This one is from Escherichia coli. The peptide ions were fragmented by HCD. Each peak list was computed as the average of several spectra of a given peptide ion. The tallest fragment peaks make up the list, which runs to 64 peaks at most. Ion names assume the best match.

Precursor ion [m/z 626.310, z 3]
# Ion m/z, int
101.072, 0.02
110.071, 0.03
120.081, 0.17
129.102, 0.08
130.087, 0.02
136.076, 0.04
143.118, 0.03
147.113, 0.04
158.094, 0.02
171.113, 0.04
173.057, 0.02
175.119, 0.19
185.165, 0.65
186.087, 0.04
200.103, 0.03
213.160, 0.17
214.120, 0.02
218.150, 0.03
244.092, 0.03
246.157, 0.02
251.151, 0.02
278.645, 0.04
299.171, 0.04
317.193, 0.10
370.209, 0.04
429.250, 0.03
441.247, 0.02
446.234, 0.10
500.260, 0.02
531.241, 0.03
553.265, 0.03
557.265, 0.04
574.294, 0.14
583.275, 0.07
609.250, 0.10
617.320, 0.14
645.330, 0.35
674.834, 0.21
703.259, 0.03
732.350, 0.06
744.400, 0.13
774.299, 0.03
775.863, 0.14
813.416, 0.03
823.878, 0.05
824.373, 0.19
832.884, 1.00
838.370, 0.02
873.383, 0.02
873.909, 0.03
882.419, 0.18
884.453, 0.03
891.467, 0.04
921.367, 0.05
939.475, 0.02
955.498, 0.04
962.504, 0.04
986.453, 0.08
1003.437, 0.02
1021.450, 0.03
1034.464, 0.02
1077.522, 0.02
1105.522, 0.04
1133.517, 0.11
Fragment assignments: 175.12: y_1 +R, 246.16: y_2 +A, 317.19: y_3 +A, 446.23: y_4 +E, 574.29: y_5 +Q, 645.33: y_6 +A, 744.40: y_7 +V, 891.47: y_8 +F, 962.50: y_9 +A, 1077.52: y_10 +D, 617.32: y_11^2 +R, 674.83: y_12^2 +D, 732.35: y_13^2 +D, 775.86: y_14^2 +S, 832.88: y_15^2 +N, 882.42: y_16^2 +V, 213.16: b_2 +LV, 986.45: b_9, 1133.52: b_10 +F, 158.09: y_1-NH3, 557.27: y_5-NH3, 278.65: y_5-H2O^2, 823.88: y_15-H2O^2, 824.37: y_15-NH3^2, 873.91: y_16-NH3^2, 185.17: a_2, 1105.52: a_10, 143.12: int VA-CO, 171.11: int VA, 200.10: int AQ, 214.12: int VN, 299.17: int VAQ, 101.07: imm Q, 120.08: imm F
Possible identities:
* LVNSDDRDAFVAQEAAR 0.99
PTMs: none
Theoretical neutral mass: 1875.9075 Da
Cleavages seen: 16 of 16
Protein: Putative oxidoreductase YgfK (ygfK, Q46811)
Order not shown by the fragments: none